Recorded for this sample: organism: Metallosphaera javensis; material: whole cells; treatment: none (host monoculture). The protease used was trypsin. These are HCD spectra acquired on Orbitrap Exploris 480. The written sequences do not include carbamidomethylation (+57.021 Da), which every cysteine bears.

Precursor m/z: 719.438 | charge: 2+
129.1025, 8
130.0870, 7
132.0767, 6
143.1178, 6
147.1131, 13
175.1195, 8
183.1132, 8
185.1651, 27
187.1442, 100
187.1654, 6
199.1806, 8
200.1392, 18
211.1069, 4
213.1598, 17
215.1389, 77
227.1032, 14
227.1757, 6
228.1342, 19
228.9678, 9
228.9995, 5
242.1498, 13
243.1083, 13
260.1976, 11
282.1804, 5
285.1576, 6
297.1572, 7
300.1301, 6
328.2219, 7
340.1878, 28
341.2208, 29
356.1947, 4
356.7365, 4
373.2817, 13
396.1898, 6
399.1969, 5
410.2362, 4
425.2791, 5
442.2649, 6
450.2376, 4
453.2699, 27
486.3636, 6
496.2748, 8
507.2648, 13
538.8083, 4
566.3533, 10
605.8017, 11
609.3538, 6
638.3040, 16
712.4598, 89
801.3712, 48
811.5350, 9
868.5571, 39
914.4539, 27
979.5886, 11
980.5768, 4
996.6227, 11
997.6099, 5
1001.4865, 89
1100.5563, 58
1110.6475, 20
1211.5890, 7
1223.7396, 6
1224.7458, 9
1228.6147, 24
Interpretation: TLLNQGVPEIIIK (near certain)
Modifications: none
Molecular formula: C66H116N16O19
Explained intensity: 51%
Measured neutral mass: 1436.861 Da
Order taken from the database: T1-L2, P8-E9
Labelled peaks:
  129.1025 y1-H2O
  130.0870 y1-NH3
  147.1131 y1
  187.1442 a2
  215.1389 b2
  260.1976 y2
  285.1576 QGV internal
  300.1301 NQG internal
  328.2219 b3
  340.1878 PEI internal
  341.2208 LLN internal
  356.1947 LNQ internal
  356.7365 y6++
  373.2817 y3
  399.1969 NQGV internal
  442.2649 b4
  453.2699 PEII internal
  486.3636 y4
  566.3533 PEIII internal
  712.4598 y6
  811.5350 y7
  868.5571 y8
  979.5886 y9-NH3
  996.6227 y9
  1110.6475 y10
  1223.7396 y11
  1224.7458 y11 isotope